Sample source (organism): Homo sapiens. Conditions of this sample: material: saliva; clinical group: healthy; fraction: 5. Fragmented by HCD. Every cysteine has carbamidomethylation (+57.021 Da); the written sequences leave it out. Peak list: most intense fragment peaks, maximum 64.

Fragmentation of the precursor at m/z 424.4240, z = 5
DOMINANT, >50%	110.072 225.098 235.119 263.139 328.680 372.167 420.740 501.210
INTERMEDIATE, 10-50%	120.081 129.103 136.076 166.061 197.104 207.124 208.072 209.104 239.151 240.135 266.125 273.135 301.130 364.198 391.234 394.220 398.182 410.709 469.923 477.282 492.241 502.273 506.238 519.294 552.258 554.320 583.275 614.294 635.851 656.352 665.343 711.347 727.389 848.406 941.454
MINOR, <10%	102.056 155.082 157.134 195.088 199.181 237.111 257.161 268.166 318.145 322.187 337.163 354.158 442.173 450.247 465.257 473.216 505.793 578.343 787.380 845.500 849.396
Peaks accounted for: y2 +PF 263.14; y3 +K 391.23; y4 +Q 519.29; y5 +H 656.35; y5^2+ 328.68; y6 +A 727.39; y6^2+ 364.20; y7^2+ +L 420.74; y8^2+ +L 477.28; y9^2+ +G 505.79; y10^2+ +P 554.32; y11^2+ +Y 635.85; y12^3+ +H 469.92; y13^3+ +P 502.27; b2 +SH 225.10; b3 +F 372.17; b4 +E 501.21; b5 +L 614.29; b6 +P 711.35; b7 +H 848.41; b8^2+ +Y 506.24; b10^2+ +PG 583.28; b3-18 354.16; a2 197.10; a4 473.22; int(PG) 155.08; int(PH-28) 207.12; int(AH) 209.10; int(PH) 235.12; int(QK) 257.16; int(HQ) 266.13; int(PGL) 268.17; int(HY-28) 273.14; int(HY) 301.13; int(YPG) 318.15; int(LAH) 322.19; int(AHQ) 337.16; int(HQK) 394.22; int(PHY) 398.18; int(LAHQ) 450.25; int(AHQK) 465.26; int(PHYPG) 552.26; int(PHYPGL) 665.34; immonium E 102.06; immonium H 110.07; immonium F 120.08; immonium Y 136.08
Candidate peptides:
* SHFELPHYPGLLAHQKPF, high, 99%
Modifications: none | Molecular formula: C102H144N26O24 | Calculated mass: 2117.0847 Da | Mass error: -0.5 ppm | Cleavages seen: 15 of 17 | Taxon: Homo sapiens | Observed mass: 2117.084 Da | Stretches of unproven order: S1-H2, P17-F18